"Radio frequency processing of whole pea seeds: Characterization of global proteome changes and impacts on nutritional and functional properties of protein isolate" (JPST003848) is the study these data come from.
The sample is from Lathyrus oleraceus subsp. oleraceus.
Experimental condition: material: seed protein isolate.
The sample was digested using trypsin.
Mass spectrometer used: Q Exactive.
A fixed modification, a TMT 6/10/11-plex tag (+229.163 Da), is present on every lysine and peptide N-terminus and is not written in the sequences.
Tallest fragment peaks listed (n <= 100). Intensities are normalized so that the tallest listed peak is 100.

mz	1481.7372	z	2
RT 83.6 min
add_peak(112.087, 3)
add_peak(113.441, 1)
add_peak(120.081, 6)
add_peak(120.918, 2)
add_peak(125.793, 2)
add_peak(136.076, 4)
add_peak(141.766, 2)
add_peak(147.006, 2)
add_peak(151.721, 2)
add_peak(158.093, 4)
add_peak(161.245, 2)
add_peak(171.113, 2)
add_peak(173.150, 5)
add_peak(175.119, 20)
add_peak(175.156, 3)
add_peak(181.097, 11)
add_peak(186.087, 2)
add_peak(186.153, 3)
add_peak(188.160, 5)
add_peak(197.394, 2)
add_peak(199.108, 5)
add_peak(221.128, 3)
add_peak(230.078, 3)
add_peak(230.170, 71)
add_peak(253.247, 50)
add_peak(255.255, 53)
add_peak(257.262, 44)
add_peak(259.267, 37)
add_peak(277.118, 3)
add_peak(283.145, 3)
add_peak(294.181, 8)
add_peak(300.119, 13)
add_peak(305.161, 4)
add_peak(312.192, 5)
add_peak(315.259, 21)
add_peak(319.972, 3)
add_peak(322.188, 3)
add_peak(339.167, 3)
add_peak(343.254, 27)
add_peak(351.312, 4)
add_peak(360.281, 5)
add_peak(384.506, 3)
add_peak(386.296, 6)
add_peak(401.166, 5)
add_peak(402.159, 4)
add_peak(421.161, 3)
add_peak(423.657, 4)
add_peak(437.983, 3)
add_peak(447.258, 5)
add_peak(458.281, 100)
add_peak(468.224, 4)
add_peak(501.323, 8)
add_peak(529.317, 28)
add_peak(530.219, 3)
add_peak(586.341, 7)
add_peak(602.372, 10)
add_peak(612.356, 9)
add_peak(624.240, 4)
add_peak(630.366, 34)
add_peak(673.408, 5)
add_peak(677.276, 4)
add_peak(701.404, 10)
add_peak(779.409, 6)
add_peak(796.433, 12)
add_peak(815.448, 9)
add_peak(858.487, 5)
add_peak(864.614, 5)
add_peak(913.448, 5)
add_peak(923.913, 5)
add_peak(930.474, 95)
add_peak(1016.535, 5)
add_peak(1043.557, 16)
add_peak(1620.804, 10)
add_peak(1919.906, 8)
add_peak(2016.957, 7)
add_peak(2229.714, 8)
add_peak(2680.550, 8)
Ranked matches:
* LDATANDIPSDTFEVQGYPTLYFR	very strong, 99%
Calculated mass: 2961.4599 Da
Precursor mass error: -0.0 ppm
Intensity explained: 65%
Bond coverage: 12 of 23
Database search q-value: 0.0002
Observed mass: 2961.460 Da
Order taken from the database: P9-D11, T12-Y18, P19-Y22
Assigned peaks: {"112.09": "immonium R-NH3", "120.08": "immonium F", "136.08": "immonium Y", "158.09": "y1-NH3", "171.11": "int. PT-CO", "175.12": "y1", "181.10": "int. PT-H2O", "186.09": "int. AN", "199.11": "int. PT", "230.08": "int. ND", "230.17": "whole tag", "277.12": "int. FE", "294.18": "int. PTL-H2O", "300.12": "int. PSD", "305.16": "y2-NH3", "312.19": "int. PTL", "315.26": "a1", "322.19": "y2", "343.25": "b1", "401.17": "int. PSDT", "402.16": "int. TAND", "458.28": "b2", "468.22": "y3-NH3", "501.32": "a3", "529.32": "b3", "602.37": "a4", "612.36": "b4-H2O", "630.37": "b4", "673.41": "a5", "677.28": "int. PSDTFE", "701.40": "b5", "779.41": "y6-NH3", "796.43": "y6", "815.45": "b6", "913.45": "b7-NH3", "930.47": "b7", "1043.56": "b8", "1620.80": "y13", "1919.91": "y16"}